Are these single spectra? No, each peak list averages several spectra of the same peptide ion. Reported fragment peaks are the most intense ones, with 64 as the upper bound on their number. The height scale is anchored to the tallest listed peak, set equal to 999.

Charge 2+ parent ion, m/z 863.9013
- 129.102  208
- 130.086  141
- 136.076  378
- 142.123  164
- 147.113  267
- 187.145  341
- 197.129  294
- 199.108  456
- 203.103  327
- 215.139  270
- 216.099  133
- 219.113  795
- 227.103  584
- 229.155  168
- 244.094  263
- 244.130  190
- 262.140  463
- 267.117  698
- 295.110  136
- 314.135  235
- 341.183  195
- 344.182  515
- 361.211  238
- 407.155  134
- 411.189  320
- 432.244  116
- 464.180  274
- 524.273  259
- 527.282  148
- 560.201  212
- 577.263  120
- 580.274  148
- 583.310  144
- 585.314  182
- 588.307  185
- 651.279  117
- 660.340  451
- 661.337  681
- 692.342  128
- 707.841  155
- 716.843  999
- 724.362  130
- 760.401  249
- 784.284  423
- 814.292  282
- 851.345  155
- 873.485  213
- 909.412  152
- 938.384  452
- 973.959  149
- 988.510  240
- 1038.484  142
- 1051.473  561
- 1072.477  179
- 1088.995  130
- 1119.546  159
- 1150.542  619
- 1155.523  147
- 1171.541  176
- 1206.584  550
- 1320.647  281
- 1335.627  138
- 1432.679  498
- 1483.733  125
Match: NEYGIVLSAESEEMR, secure
Elemental formula: C72H115N19O28S
Matched intensity: 20%
Bonds covered: 8 of 14
Order taken from the database: N1-E2, A9-E10, S11-R15
Marked peaks:
136.076 → Y immonium
216.099 → a2
244.094 → b2
407.155 → b3
464.180 → b4
577.263 → b5
651.279 → y5
851.345 → y7
938.384 → y8
1051.473 → y9
1150.542 → y10
1320.647 → y12
1483.733 → y13
Likely interfering peptide: YMPESMDIVHYVDK, charge 2, m/z 863.89; its peaks: y1 147.113, y2 262.140, b2 295.110, y3 361.211, y4 524.273, y5 661.337, y6 760.401, y7 873.485, y8 988.510, y9 1119.546, y10 1206.584, y11 1335.627, y12 1432.679

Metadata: Sample source (organism): Escherichia coli. Tandem mass spectra were obtained by HCD.